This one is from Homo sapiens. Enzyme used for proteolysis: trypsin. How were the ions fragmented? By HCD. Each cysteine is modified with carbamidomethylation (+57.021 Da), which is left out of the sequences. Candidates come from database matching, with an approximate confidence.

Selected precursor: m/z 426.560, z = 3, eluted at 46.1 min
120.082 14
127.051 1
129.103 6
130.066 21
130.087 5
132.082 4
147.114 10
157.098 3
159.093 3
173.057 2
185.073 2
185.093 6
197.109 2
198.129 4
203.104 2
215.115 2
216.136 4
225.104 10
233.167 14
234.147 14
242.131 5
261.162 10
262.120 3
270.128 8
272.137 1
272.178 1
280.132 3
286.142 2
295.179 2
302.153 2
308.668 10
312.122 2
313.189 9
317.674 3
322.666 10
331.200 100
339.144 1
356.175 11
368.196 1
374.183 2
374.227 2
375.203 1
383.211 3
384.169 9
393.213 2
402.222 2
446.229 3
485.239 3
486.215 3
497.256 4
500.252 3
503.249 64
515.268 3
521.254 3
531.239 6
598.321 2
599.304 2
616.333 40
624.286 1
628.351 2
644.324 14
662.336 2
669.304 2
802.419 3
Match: IFNTWLGDPSK
ID confidence: 99%
Formula: C60H88N14O17
Monoisotopic mass: 1276.6452 Da
Cleavages seen: 9 of 10
Protein match: 4-aminobutyrate aminotransferase, mitochondrial (ABAT, P80404)
Protein positions: 378-388
Species: Homo sapiens
Assignments: immonium F at 120.082, y1-H2O at 129.103, y1-NH3 at 130.087, y1 at 147.114, y3-H2O 2+ at 157.098, immonium W at 159.093, internal GD at 173.057, internal PS at 185.093, y2-H2O at 216.136, a2 at 233.167, y2 at 234.147, b2 at 261.162, internal FN at 262.120, internal LGD at 286.142, y6 2+ at 308.668, y3-H2O at 313.189, y3 at 331.200, b3 at 375.203, y4 at 446.229, y5-H2O at 485.239, y9-H2O 2+ at 500.252, y5 at 503.249, internal NTWL at 515.268, y6-H2O at 598.321, y6-NH3 at 599.304, y6 at 616.333, b5-H2O at 644.324, b5 at 662.336, y7 at 802.419